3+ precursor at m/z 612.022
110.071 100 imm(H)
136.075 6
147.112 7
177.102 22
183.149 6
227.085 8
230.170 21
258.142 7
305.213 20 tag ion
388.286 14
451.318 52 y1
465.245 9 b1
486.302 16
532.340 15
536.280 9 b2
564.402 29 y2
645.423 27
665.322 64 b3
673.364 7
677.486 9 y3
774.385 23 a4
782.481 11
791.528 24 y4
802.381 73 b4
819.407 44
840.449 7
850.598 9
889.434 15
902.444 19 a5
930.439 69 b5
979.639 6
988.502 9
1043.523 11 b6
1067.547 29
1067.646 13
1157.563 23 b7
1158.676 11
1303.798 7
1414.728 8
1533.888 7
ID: [TMTpro]-C[Carbamidomethyl]AEHQINLIK[TMTpro]
Match confidence: confident, 99%
Formula: C68[13C]14H138N18[15N]4O22S | Calculated mass: 1833.0428 Da | Intensity explained: 62% | Cleavages seen: 9 of 9 | Neutral mass: 1833.044 Da | Peptide ends: one end was not made by the enzyme | Stretches of unproven order: none

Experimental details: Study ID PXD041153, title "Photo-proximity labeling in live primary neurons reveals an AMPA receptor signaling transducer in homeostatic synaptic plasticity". In terms of species, the sample is from Rattus norvegicus. Proteins were digested with trypsin. For these measurements the instrument was Orbitrap Exploris 480. The peak lists were processed by MaxQuant, which moves fragments of known charge to their 1+ m/z.